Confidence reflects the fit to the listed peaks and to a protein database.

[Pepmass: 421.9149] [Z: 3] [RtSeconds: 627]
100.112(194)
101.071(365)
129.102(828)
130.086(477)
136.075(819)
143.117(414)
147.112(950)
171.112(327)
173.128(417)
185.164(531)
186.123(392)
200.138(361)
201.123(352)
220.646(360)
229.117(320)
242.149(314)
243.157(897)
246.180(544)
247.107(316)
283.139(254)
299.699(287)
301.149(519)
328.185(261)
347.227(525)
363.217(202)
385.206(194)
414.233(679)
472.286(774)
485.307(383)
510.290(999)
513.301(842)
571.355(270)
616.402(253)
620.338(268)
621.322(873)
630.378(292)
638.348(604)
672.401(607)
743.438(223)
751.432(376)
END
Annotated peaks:
y1	147.112
y2	246.180
y3	347.227
y4	510.290
y5	638.348
y6	751.432
b2	186.123
b3	301.149
b4	414.233
b5	513.301
y1-H2O	129.102
y1-NH3	130.086
y5-H2O	620.338
y5-NH3	621.322
b3-H2O	283.139
a5	485.307
int TV-CO	173.128
int TV	201.123
int DL	229.117
int LQ	242.149
int DLV	328.185
immonium Q	101.071
immonium Y	136.075
Candidate sequences:
#1 GKDLVLQYTVK 99%
Elemental formula: C58H98N14O17
Theoretical neutral mass: 1262.7234 Da
Precursor error: -0.4 ppm
Matched intensity: 66%
Bonds covered: 9 of 10
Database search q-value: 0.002
Taxon: Dictyostelium discoideum
Stretches of unproven order: G1-K2
Another precursor seems to contribute: VATVSLPR [z=2] - b2 171.112, y4 472.286, y5 571.355, y6 672.401, y7 743.438

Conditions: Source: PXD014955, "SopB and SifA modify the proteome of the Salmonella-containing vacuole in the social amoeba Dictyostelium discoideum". Species listed for the study: Dictyostelium discoideum and Salmonella enterica subsp. enterica serovar Typhimurium str. 14028S. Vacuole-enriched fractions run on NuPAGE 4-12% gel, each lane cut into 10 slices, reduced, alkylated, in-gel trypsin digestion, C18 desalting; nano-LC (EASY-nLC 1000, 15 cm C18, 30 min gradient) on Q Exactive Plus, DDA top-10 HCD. The enzyme used for digestion was trypsin. Fragmentation used: HCD.